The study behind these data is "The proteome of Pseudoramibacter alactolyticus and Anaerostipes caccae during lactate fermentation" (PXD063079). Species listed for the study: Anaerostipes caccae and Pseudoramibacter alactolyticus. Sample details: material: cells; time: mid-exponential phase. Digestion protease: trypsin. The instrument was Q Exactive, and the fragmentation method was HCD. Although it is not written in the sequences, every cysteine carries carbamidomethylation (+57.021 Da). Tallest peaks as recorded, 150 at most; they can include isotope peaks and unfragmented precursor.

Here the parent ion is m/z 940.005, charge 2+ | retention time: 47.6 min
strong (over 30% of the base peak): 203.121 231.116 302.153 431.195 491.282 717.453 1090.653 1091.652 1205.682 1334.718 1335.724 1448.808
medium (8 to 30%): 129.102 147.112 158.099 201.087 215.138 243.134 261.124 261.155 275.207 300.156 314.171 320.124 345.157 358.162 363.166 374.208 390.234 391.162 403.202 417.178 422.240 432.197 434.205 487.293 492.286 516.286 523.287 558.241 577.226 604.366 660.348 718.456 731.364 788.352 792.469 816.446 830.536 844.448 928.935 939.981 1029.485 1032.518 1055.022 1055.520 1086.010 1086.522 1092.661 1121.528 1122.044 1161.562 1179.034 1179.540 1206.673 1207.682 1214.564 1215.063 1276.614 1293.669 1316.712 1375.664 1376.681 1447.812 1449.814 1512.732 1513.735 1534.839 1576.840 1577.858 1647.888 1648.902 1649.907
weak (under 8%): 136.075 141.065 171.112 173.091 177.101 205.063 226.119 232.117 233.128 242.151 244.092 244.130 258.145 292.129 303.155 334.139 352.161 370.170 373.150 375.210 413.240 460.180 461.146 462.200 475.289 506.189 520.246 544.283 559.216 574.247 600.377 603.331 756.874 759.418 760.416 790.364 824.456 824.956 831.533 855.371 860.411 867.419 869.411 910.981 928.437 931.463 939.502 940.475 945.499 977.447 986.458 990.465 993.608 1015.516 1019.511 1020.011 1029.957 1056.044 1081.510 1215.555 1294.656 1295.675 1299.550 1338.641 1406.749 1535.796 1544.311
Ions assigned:
y1 +K 147.112
y2 +K 275.207
y3 +D 390.234
y4 +T 491.282
y5 +I 604.366
y6 +L 717.453
y7 +I 830.536
y8 +Y 993.608
y9 +P 1090.653
y10 +D 1205.682
y11 +E 1334.718
y12 +L 1447.812
y13 +E 1576.840
y14 +A 1647.888
y14^2 824.456
b2 +MV 231.116
b3 +A 302.153
b4 +E 431.195
b5 +L 544.283
b7 +ED 788.352
b10 +PYI 1161.562
y1-18 129.102
y11-18 1316.712
a2 203.121
a4 403.202
a5 516.286
precursor^2 939.502
int VA 171.112
int AE-28 173.091
int AE 201.087
int IT 215.138
int PY-28 233.128
int EL 243.134
int DK 244.130
int PY 261.124
int VAE 300.156
int AEL 314.171
int LED 358.162
int PYI 374.208
int VAEL 413.240
int PYIL 487.293
int PYILI 600.377
immonium Y 136.075
b2+i 232.117
b3+i 303.155
int PYI+i 375.210
b4+i 432.197
y4+i 492.286
y6+i 718.456
y14^2+i 824.956
y7+i 831.533
y9+i 1091.652
y9+2i 1092.661
y11+i 1335.724
y12+i 1448.808
y12+2i 1449.814
y14+i 1648.902
y14+2i 1649.907
Candidates, best first:
* MVAELEDPYILITDKK via the M+1 peak, probability 0.90
Chemical formula: C85H140N18O27S
Theoretical neutral mass: 1876.9856 Da
Residues whose order the peaks leave open: M1-V2